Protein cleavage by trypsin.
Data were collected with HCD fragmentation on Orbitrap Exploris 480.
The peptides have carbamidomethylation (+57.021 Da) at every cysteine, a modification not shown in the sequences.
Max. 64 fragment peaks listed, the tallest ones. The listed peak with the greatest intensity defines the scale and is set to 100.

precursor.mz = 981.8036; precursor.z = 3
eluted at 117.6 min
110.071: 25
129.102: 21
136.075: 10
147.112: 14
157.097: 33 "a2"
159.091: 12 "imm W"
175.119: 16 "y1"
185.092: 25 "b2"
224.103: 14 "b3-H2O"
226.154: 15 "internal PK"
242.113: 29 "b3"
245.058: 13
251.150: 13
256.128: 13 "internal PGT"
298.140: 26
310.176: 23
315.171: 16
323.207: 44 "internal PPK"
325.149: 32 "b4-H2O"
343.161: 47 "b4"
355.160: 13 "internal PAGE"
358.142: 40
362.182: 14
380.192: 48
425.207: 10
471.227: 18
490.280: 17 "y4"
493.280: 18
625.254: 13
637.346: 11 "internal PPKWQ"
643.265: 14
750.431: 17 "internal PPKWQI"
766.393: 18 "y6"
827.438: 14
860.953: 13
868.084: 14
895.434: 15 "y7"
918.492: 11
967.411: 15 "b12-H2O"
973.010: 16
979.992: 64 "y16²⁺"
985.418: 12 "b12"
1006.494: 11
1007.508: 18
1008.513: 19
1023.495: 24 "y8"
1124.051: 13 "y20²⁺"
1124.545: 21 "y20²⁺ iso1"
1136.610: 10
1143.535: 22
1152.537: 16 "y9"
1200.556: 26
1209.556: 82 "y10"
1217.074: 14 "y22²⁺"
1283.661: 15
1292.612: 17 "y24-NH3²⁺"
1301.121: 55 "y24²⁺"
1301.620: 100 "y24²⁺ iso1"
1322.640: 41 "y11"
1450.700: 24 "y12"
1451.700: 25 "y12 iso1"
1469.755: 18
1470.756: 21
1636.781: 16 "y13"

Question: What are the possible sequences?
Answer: SPGTPAGEGSGSPPKWQIGEQEFEALMR
Confidence: 0.98
Other candidates: none in contention